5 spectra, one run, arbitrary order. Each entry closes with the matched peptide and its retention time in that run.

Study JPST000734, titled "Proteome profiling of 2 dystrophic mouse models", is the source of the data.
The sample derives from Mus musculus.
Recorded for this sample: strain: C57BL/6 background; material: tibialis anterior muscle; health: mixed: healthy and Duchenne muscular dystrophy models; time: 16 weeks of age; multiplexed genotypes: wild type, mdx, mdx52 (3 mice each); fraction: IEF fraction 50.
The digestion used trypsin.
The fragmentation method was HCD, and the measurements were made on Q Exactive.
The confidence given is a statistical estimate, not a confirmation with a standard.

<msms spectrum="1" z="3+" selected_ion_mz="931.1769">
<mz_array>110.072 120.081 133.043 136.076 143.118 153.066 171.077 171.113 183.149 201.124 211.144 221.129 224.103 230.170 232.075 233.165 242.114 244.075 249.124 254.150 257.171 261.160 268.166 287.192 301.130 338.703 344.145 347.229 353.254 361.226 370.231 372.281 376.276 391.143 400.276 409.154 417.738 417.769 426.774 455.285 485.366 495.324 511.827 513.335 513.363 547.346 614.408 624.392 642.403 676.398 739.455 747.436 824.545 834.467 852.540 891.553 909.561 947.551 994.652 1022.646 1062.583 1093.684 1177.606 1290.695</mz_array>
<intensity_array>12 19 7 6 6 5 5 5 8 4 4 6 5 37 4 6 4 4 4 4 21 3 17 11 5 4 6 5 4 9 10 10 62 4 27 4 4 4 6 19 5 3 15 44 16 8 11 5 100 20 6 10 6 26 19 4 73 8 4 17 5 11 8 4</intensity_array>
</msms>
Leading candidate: [TMT6plex]-GLLEPLGLAC[Carbamidomethyl]TFIDDISAYHK[TMT6plex] (confidence 0.99)
Explained peaks:
- 110.072: imm H
- 120.081: imm F
- 133.043: imm C(cam)
- 136.076: imm Y
- 143.118: int LG-CO
- 171.113: int LG
- 183.149: int PL-CO
- 201.124: int IS
- 211.144: int PL
- 221.129: int TF-CO
- 230.170: cleaved tag
- 232.075: int AC[Carbamidomethyl]
- 233.165: int FI-CO
- 249.124: int TF
- 257.171: y(2)++
- 261.160: int FI
- 268.166: int PLG
- 287.192: b(1)
- 301.130: int YH
- 338.703: y(3)++
- 344.145: int IDD
- 372.281: a(2)
- 376.276: y(1)
- 391.143: int C[Carbamidomethyl]TF-H2O
- 400.276: b(2)
- 409.154: int C[Carbamidomethyl]TF
- 417.738: y(5)++
- 485.366: a(3)
- 495.324: y(2)-H2O
- 513.335: y(2)
- 513.363: b(3)
- 614.408: a(4)
- 624.392: b(4)-H2O
- 642.403: b(4)
- 676.398: y(3)
- 739.455: b(5)
- 747.436: y(4)
- 824.545: a(6)
- 834.467: y(5)
- 852.540: b(6)
- 891.553: b(7)-H2O
- 909.561: b(7)
- 947.551: y(6)
- 994.652: a(8)
- 1022.646: b(8)
- 1062.583: y(7)
- 1093.684: b(9)
- 1177.606: y(8)
- 1290.695: y(9)
Recorded at 61.1 min

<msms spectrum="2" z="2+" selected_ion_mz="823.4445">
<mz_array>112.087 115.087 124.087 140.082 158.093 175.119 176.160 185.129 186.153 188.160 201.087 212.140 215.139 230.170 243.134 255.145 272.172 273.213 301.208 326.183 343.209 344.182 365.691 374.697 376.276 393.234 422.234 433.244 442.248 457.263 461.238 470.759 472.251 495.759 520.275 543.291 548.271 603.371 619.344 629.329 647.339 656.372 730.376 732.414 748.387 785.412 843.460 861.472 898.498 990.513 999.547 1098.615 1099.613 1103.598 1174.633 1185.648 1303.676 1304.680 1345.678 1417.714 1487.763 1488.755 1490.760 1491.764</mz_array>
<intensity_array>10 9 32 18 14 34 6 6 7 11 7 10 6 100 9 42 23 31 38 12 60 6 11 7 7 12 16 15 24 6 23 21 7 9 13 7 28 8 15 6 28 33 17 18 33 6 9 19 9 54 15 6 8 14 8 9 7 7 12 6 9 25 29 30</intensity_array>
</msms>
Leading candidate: [TMT6plex]-AC[Carbamidomethyl]SVTLELAEAPR (confidence 0.99)
Explained peaks:
- 112.087: imm R-NH3
- 158.093: y(1)-NH3
- 175.119: y(1)
- 185.129: int LA
- 201.087: int AE
- 215.139: int TL
- 230.170: cleaved tag
- 243.134: int LE
- 255.145: y(2)-NH3
- 272.172: y(2)
- 273.213: a(1)
- 301.208: b(1)
- 326.183: y(3)-NH3
- 343.209: y(3)
- 344.182: int TLE
- 433.244: a(2)
- 457.263: int TLEL
- 461.238: b(2)
- 472.251: y(4)
- 520.275: a(3)
- 543.291: y(5)
- 548.271: b(3)
- 619.344: a(4)
- 629.329: b(4)-H2O
- 647.339: b(4)
- 656.372: y(6)
- 730.376: b(5)-H2O
- 748.387: b(5)
- 785.412: y(7)
- 843.460: b(6)-H2O
- 861.472: b(6)
- 898.498: y(8)
- 990.513: b(7)
- 999.547: y(9)
- 1098.615: y(10)
- 1099.613: y(10) M+1
- 1103.598: b(8)
- 1174.633: b(9)
- 1185.648: y(11)
- 1303.676: b(10)
- 1304.680: b(10) M+1
- 1345.678: y(12)
Recorded at 46.4 min

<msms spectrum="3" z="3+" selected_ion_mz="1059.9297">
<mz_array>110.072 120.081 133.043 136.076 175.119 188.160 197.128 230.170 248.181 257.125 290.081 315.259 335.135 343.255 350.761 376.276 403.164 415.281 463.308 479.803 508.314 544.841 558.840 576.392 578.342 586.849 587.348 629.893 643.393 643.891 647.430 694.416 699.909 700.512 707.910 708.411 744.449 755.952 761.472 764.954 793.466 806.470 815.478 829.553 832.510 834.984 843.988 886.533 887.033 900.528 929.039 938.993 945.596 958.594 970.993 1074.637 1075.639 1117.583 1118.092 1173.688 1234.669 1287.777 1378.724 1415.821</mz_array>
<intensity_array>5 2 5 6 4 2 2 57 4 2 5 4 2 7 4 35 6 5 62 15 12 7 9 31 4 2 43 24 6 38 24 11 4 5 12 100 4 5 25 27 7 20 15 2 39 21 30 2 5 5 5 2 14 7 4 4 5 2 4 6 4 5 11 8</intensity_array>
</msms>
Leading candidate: [TMT6plex]-IK[TMT6plex]EEGTGIELTGIGSC[Carbamidomethyl]EIANALSK[TMT6plex] (confidence 0.99)
Explained peaks:
- 133.043: imm C(cam)
- 230.170: cleaved tag
- 257.125: int ANA
- 290.081: int C[Carbamidomethyl]E
- 315.259: a(1)
- 343.255: b(1)
- 350.761: b(2)++
- 376.276: y(1)
- 403.164: int C[Carbamidomethyl]EI
- 415.281: b(3)++
- 463.308: y(2)
- 479.803: b(4)++
- 508.314: b(5)++
- 558.840: b(6)++
- 576.392: y(3)
- 578.342: b(7)-H2O++
- 587.348: b(7)++
- 643.891: b(8)++
- 647.430: y(4)
- 700.512: b(2)
- 708.411: b(9)++
- 744.449: y(5)-NH3
- 755.952: b(10)-H2O++
- 761.472: y(5)
- 764.954: b(10)++
- 806.470: b(11)-H2O++
- 815.478: b(11)++
- 829.553: b(3)
- 832.510: y(6)
- 834.984: b(12)-H2O++
- 843.988: b(12)++
- 900.528: b(13)++
- 929.039: b(14)++
- 945.596: y(7)
- 958.594: b(4)
- 1074.637: y(8)
- 1075.639: y(8) M+1
- 1173.688: b(7)
- 1234.669: y(9)
- 1378.724: y(11)
- 1415.821: b(9)
Recorded at 54.9 min

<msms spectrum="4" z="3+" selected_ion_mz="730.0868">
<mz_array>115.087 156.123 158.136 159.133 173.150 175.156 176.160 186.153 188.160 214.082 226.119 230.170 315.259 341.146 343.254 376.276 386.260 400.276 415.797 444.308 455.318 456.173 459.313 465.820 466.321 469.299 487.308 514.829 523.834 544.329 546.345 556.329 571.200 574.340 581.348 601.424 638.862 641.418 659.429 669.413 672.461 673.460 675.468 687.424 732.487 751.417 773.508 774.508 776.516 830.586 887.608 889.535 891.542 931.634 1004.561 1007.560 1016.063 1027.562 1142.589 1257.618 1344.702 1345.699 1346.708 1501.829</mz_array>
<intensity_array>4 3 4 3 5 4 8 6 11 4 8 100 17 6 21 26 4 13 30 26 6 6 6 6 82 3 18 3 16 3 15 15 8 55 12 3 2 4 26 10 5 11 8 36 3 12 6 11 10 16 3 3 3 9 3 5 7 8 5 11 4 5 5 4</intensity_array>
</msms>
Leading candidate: [TMT6plex]-LGSSLPQDDDTPK[TMT6plex]K[TMT6plex] (confidence 0.99)
Explained peaks:
- 226.119: int PQ
- 230.170: cleaved tag
- 315.259: a(1)
- 341.146: int PQD
- 343.254: b(1)
- 376.276: y(1)
- 400.276: b(2)
- 415.797: y(3)++
- 455.318: int PK[TMT6plex]
- 456.173: int PQDD
- 459.313: a(3)
- 466.321: y(4)++
- 469.299: b(3)-H2O
- 487.308: b(3)
- 514.829: y(5)-H2O++
- 523.834: y(5)++
- 546.345: a(4)
- 556.329: b(4)-H2O
- 571.200: int PQDDD
- 574.340: b(4)
- 581.348: y(6)++
- 638.862: y(7)++
- 659.429: a(5)
- 669.413: b(5)-H2O
- 687.424: b(5)
- 751.417: y(9)++
- 830.586: y(3)
- 931.634: y(4)
- 1027.562: b(8)
- 1142.589: b(9)
- 1257.618: b(10)
- 1501.829: y(9)
Recorded at 35.5 min

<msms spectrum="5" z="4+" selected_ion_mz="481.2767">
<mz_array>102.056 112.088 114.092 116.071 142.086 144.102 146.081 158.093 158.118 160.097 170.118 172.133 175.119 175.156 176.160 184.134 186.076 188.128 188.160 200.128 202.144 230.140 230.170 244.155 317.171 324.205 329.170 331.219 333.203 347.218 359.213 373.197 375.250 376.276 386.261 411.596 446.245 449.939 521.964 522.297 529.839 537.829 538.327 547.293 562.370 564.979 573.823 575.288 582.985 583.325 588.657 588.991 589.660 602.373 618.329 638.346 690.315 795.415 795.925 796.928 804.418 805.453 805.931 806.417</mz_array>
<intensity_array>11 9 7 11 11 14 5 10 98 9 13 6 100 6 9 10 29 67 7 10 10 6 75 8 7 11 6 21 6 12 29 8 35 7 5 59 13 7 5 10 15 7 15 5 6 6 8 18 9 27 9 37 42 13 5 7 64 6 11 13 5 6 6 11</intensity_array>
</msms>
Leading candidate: [TMT6plex]-ESEDVK[TMT6plex]EK[TMT6plex]DR (confidence 0.99)
Explained peaks:
- 102.056: imm E
- 112.088: imm R-NH3
- 158.093: y(1)-NH3
- 175.119: y(1)
- 230.170: cleaved tag
- 324.205: y(3)++
- 331.219: a(1)
- 359.213: b(1)
- 411.596: y(6)+++
- 446.245: b(2)
- 449.939: y(7)+++
- 521.964: y(9)+++
- 547.293: a(3)
- 573.823: b(6)++
- 575.288: b(3)
- 583.325: b(9)+++
- 638.346: b(7)++
- 690.315: b(4)
Recorded at 18.4 min